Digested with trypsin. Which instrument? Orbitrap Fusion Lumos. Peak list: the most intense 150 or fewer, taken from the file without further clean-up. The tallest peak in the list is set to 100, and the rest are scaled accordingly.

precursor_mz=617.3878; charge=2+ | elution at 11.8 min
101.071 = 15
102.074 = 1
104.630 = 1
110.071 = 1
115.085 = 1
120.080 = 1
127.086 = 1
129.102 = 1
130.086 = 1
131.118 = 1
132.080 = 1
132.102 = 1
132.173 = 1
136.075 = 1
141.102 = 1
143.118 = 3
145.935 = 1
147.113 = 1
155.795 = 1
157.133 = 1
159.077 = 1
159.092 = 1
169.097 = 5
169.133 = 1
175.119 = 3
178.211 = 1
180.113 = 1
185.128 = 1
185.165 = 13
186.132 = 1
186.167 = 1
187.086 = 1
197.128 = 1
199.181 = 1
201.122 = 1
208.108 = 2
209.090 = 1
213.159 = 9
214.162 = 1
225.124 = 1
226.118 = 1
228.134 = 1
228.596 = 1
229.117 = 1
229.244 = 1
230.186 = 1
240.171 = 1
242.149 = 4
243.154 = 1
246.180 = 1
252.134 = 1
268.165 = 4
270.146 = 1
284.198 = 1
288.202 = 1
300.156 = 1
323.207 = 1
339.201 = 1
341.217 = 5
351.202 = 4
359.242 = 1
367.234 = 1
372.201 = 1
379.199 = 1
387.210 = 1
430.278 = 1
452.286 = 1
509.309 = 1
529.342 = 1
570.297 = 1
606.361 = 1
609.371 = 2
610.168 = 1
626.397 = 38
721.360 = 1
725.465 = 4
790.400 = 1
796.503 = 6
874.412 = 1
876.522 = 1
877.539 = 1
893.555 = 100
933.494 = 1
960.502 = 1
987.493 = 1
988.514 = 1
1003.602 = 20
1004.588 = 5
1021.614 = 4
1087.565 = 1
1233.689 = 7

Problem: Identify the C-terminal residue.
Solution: R, arginine.

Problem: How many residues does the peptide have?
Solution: 12 residues.

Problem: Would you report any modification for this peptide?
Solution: No, none to report.

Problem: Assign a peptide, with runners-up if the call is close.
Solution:
- VLQPAVPVAALR: 0.99

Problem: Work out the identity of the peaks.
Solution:
ion	m/z
y1	175.119
y2	288.202
y3	359.242
y4	430.278
y5	529.342
y6	626.397
y7	725.465
y8	796.503
y9	893.555
y10	1021.614
b2	213.159
b3	341.217
b5	509.309
y6-NH3	609.371
y9-NH3	876.522
y10-NH3	1004.588
b3-H2O	323.207
a2	185.165
int(PA-CO)	141.102
int(AL-CO)	157.133
int(PA)	169.097
int(VP-CO)	169.133
int(AL)	185.128
int(VP)	197.128
int(QP)	226.118
int(LQ)	242.149
int(PAV)	268.165
int(LQP)	339.201
int(AVPV)	367.234
int(PVAAL)	452.286
Q immonium	101.071
Q immonium iso1	102.074
a2 iso1	186.167
b2 iso1	214.162
int(LQ) iso1	243.154